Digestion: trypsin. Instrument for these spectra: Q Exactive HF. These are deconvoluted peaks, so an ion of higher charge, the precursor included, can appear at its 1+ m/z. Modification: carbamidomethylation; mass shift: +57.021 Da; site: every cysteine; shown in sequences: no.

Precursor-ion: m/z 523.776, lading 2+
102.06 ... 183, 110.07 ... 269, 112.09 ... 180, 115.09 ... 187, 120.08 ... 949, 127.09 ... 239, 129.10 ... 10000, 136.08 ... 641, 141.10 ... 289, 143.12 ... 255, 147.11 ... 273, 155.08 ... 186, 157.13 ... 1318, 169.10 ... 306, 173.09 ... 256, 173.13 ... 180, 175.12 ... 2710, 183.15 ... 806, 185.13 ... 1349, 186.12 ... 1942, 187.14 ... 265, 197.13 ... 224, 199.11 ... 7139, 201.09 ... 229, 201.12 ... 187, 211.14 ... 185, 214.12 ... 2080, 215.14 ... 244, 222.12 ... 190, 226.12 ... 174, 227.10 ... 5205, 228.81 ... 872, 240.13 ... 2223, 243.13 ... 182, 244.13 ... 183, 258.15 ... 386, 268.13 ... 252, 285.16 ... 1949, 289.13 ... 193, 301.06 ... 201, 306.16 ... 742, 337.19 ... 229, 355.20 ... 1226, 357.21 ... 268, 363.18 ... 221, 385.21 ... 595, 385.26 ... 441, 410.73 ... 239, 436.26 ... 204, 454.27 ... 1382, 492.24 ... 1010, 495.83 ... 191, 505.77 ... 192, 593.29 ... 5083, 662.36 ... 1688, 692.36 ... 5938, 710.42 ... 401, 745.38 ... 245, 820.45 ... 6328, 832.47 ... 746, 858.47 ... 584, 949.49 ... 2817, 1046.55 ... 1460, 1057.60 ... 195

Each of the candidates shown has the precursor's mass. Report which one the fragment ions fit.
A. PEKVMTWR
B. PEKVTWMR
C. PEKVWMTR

B, which is PEKVTWMR. Matched b and y ions by option: 9 for A, 11 for B and 9 for C.

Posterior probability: 99%
Ion assignments: y1 at 175.12 | y2 at 306.16 | y3 at 492.24 | y4 at 593.29 | y5 at 692.36 | y6 at 820.45 | y6++ at 410.73 | y7 at 949.49 | b2 at 227.10 | b3 at 355.20 | b4 at 454.27 | y2-NH3 at 289.13 | b3-H2O at 337.19 | b4-H2O at 436.26 | a2 at 199.11 | precursor at 1046.55 | int VT-CO at 173.13 | int VT at 201.12 | int EK-H2O at 240.13 | int EK at 258.15 | int EKV at 357.21 | imm(E) at 102.06 | imm(R-NH3) at 112.09